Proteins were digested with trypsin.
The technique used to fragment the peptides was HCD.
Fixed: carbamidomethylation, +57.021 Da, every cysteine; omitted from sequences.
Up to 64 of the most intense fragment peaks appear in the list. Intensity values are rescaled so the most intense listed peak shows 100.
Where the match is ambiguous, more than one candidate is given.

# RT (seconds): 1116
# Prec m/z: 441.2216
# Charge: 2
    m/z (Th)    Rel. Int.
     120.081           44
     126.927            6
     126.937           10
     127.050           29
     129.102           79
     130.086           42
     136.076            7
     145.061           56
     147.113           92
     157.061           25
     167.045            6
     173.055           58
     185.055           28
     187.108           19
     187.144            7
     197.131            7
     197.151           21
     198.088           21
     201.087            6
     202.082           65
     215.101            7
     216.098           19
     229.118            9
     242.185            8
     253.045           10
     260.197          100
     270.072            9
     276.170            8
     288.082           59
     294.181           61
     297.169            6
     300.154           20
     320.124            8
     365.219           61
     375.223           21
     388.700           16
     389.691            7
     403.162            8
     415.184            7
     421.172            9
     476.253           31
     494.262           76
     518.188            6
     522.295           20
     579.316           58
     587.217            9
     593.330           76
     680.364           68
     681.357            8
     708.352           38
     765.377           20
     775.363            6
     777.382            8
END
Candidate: SNTGFDLK, probability 99%
Mods: none
Chemical formula: C38H60N10O14
Calculated monoisotopic mass: 880.4290 Da
Error: -0.5 ppm
Intensity explained: 44%
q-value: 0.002
Peak identities: 120.081 Imm-F; 129.102 y1-H2O; 130.086 y1-NH3; 147.113 y1; 185.055 b2-NH3; 202.082 b2; 242.185 y2-H2O; 260.197 y2; 320.124 int GFD; 375.223 y3; 388.700 y7-H2O(2+); 421.172 int TGFD; 522.295 y4; 579.316 y5; 680.364 y6; 777.382 y7-NH3
Likely co-fragmented peptide: DGDVEAFK, charge 2, m/z 440.71; its peaks: 173.055 b2; 288.082 b3; 294.181 y2; 365.219 y3; 494.262 y4; 593.330 y5; 765.377 y7